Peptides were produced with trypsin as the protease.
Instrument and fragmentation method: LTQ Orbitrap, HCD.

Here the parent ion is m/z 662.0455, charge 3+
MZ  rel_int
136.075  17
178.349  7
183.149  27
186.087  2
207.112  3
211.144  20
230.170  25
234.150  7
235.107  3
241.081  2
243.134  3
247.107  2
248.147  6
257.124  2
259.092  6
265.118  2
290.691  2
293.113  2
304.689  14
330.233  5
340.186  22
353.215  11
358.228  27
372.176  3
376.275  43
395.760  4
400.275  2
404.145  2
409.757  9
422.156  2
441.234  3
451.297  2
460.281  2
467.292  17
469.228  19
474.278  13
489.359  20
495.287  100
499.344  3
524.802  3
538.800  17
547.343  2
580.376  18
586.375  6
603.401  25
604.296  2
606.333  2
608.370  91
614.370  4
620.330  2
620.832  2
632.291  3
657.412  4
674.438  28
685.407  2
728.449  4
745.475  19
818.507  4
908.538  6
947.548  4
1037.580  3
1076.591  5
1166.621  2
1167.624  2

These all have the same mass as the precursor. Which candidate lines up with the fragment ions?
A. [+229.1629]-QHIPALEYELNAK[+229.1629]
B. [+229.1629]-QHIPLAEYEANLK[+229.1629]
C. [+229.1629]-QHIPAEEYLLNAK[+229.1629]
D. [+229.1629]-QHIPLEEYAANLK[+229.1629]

The answer is D, [+229.1629]-QHIPLEEYAANLK[+229.1629].

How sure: 99%
Assigned peaks: 136.075 imm Y; 183.149 int. IP-CO; 186.087 int. AN; 207.112 int. YA-CO; 211.144 int. IP; 230.170 intact tag; 235.107 int. YA; 241.081 int. EE-H2O; 243.134 int. LE; 248.147 b2²⁺; 257.124 int. AAN; 259.092 int. EE; 265.118 int. EY-CO; 293.113 int. EY; 304.689 b3²⁺; 330.233 a1; 340.186 int. PLE; 353.215 b4²⁺; 358.228 b1; 372.176 int. LEE; 376.275 y1; 404.145 int. EEY-H2O; 409.757 b5²⁺; 422.156 int. EEY; 467.292 a2; 469.228 int. PLEE; 474.278 b6²⁺; 489.359 y2; 495.287 b2; 538.800 b7²⁺; 580.376 a3; 586.375 y3-NH3; 603.401 y3; 608.370 b3; 620.330 b8²⁺; 620.832 b8²⁺+i; 632.291 int. PLEEY; 657.412 y4-NH3; 674.438 y4; 728.449 y5-NH3; 745.475 y5; 818.507 b5; 908.538 y6; 947.548 b6; 1037.580 y7; 1076.591 b7; 1166.621 y8; 1167.624 y8+i